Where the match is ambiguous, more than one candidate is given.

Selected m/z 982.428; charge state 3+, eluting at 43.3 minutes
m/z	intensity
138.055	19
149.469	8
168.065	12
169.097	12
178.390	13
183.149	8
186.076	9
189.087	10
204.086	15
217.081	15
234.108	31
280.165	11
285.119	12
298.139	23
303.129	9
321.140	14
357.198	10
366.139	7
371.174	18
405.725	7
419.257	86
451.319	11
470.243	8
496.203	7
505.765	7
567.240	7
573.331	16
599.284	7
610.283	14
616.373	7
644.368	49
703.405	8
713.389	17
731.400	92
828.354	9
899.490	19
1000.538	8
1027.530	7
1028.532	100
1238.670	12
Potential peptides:
1) [+304.2071]-NPGASPAEPLC[+57.0215]VENDSSS[+79.9663]LEDASTN 30%
2) [+304.2071]-NPGASPAEPLC[+57.0215]VENDS[+79.9663]SSLEDASTN 25%
3) [+304.2071]-NPGASPAEPLC[+57.0215]VENDSS[+79.9663]SLEDASTN 25%
4) [+304.2071]-NPGASPAEPLC[+57.0215]VENDSSSLEDAS[+79.9663]TN 5%
The peaks do not settle the modification site.
Protein: Kinesin light chain (Klc1, Q8CD76)
Fragment assignments (first sequence): [(169.097, "int(PA)"), (189.087, "int(ST)"), (217.081, "y_2-17"), (234.108, "y_2"), (298.139, "int(PAE)"), (303.129, "y_3-18"), (321.140, "y_3"), (371.174, "int(PLC[+57.0215])"), (419.257, "b_1"), (470.243, "int(PLC[+57.0215]V)"), (573.331, "b_3"), (599.284, "int(PLC[+57.0215]VE)"), (616.373, "a_4"), (644.368, "b_4"), (703.405, "a_5"), (713.389, "b_5-18"), (731.400, "b_5"), (899.490, "b_7"), (1000.538, "a_8"), (1028.532, "b_8"), (1238.670, "b_10")]

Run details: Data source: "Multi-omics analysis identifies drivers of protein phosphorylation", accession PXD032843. Taxon: Mus musculus. Conditions of this sample: strain: Collaborative Cross strains (mixed in multiplex); material: kidney; treatment: fasted 6 hours; extract: Fe-NTA phosphopeptide enrichment; multiplexed samples: male and female mice of 58 Collaborative Cross strains plus pooled reference. Peptides were produced with trypsin as the protease. Dissociation method: HCD.